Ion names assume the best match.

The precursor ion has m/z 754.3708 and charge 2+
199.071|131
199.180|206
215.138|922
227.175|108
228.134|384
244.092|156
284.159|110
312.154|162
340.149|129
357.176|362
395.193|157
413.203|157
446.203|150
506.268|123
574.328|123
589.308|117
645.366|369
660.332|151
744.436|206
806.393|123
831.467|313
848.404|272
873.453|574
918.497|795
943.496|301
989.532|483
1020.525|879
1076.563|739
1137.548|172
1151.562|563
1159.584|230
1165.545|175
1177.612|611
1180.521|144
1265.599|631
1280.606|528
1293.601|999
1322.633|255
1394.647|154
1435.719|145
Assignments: {"y2+": 215.14, "y6+": 660.33, "y8+": 873.45, "y9+": 1020.53, "y10+": 1151.56, "y11+": 1280.61, "y12+": 1394.65, "b2+": 228.13, "b3+": 357.18, "b7+": 848.40, "b10+": 1165.55, "b11+": 1293.60, "b3-NH3+": 340.15, "a10+": 1137.55, "a11+": 1265.60, "int(NE)": 244.09, "int(PGYQ)": 446.20}
Putative peptide: INEMFGRPGYQPV (very high)
Mods: none
Formula: C68H102N18O19S
Theoretical neutral mass: 1506.7289 Da
Precursor error: -1.3 ppm
Protein match: Alpha,alpha-trehalose-phosphate synthase [UDP-forming] 5 (TPS5, O23617)
Taxon: Arabidopsis thaliana
Cleavage: one end was not made by the enzyme
Order taken from the database: G6-R7, P8-Y10, P12-V13

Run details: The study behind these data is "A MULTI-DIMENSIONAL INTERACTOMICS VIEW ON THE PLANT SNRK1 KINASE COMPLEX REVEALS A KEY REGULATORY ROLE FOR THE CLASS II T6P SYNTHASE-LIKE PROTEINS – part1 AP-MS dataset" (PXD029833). Sample: Arabidopsis thaliana. Proteolysis was carried out with trypsin.